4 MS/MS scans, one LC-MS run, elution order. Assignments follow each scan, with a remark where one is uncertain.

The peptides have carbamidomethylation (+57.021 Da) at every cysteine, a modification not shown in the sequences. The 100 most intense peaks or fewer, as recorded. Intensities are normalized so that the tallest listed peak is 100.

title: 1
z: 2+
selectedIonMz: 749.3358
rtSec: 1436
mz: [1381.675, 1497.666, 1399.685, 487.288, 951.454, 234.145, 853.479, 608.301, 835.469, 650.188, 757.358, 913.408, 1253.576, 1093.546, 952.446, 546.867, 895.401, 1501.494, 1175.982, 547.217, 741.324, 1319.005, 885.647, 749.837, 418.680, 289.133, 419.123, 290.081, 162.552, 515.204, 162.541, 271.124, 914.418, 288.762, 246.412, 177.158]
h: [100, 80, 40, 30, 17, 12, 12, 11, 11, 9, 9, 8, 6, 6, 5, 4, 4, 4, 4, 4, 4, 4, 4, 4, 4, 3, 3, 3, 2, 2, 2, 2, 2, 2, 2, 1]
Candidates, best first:
#1 KCEEPLSS[+79.9663]PGVSK	favoured, 80%
#2 KCEEPLS[+79.9663]SPGVSK	outside chance, 20%
Measured neutral mass: 1496.657 Da
Ion assignments under the best match:
ion	m/z
y2	234.145
y5	487.288
y7	741.324
y9	951.454
b2	289.133
b4	547.217
b6	757.358
y9-H3PO4	853.479
b2-H2O	271.124
b8-H3PO4	913.408
b12-H3PO4	1253.576
precursor	1497.666
int CEE	419.123
b8-H3PO4 iso1	914.418

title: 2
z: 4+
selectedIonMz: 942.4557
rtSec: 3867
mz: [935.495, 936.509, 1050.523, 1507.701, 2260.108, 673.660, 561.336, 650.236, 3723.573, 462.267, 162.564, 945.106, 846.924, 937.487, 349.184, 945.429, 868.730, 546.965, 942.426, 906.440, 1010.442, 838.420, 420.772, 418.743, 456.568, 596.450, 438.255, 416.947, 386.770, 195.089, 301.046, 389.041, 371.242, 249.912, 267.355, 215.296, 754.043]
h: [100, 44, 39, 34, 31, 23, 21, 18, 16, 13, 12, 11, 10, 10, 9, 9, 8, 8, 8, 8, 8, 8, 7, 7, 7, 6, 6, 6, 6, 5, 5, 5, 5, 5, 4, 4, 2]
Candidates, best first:
#1 HGGYKPTDKHKTDLNPDNLQGGDDLDPNYVLSSR	probable, 90%
Monoisotopic mass: 3765.7983 Da
Share of listed intensity explained: 57%
Measured neutral mass: 3765.794 Da
Ion assignments:
ion	m/z
y3	349.184
y4	462.267
y5	561.336
y8	935.495
y9	1050.523
y14	1507.701
b2	195.089
b15^2+	846.924
b18^3+	673.660
b20	2260.108
b20^3+	754.043
b25^3+	906.440
b15-NH3^2+	838.420

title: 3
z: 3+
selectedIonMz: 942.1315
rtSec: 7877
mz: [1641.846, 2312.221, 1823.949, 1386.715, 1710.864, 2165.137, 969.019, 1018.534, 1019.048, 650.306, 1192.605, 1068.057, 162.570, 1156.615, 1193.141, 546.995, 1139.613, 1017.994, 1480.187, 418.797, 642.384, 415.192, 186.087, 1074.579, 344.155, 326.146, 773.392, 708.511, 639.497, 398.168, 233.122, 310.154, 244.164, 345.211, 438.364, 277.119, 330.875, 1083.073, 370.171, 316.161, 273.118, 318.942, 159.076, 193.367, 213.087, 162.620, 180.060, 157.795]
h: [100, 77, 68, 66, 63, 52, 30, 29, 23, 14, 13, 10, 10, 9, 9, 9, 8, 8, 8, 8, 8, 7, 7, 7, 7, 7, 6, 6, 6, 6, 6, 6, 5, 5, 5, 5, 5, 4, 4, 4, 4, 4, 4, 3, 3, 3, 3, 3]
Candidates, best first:
#1 ASGQAFEVILS[+79.9663]PSAPDAKGEFPLSTPK	probable, 85%
#2 another sequence or form	outside chance, 15%
Monoisotopic mass: 2823.3732 Da
Share of listed intensity explained: 70%
Measured neutral mass: 2823.373 Da
Ion assignments:
ion	m/z
y2	244.164
y3	345.211
y6	642.384
y13	1386.715
y16	1641.846
b2	159.076
b4	344.155
b5	415.192
y17-H3PO4	1710.864
y18-H3PO4	1823.949
y19-H3PO4^2+	969.019
y21-H3PO4	2165.137
y21-H3PO4^2+	1083.073
y22-H3PO4	2312.221
b4-H2O	326.146
b5-NH3	398.168
a4	316.161
int GQ	186.087
int PD	213.087
int SGQ	273.118
int FE	277.119

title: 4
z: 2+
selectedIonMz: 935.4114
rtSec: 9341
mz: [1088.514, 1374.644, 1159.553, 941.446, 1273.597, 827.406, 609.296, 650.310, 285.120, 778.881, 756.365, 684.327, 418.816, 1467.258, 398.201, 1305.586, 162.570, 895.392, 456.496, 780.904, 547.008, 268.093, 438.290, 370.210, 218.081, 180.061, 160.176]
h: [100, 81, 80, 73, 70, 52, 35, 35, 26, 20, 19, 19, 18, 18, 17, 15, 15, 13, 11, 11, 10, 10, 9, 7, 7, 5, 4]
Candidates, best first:
#1 SQS[+79.9663]LTNAFNAFGETFR	uncertain, 60%
#2 S[+79.9663]QSLTNAFNAFGETFR	uncertain, 40%
Measured neutral mass: 1868.808 Da
Ion assignments under the best match:
ion	m/z
y5	609.296
y6	756.365
y7	827.406
y8	941.446
y9	1088.514
y10	1159.553
y11	1273.597
y12	1374.644
y14-H3PO4^2+	778.881
b3-H3PO4	285.120
b4-H3PO4	398.201
b7-H3PO4	684.327

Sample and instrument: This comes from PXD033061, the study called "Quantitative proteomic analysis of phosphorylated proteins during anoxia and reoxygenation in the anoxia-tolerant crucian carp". The sample originates from Carassius carassius. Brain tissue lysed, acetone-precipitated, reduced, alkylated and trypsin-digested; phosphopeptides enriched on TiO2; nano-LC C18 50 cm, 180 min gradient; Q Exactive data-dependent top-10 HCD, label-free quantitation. Sample conditions: material: brain; extract: phosphopeptides (TiO2 enrichment). The digestion used trypsin. Spectra from Q Exactive.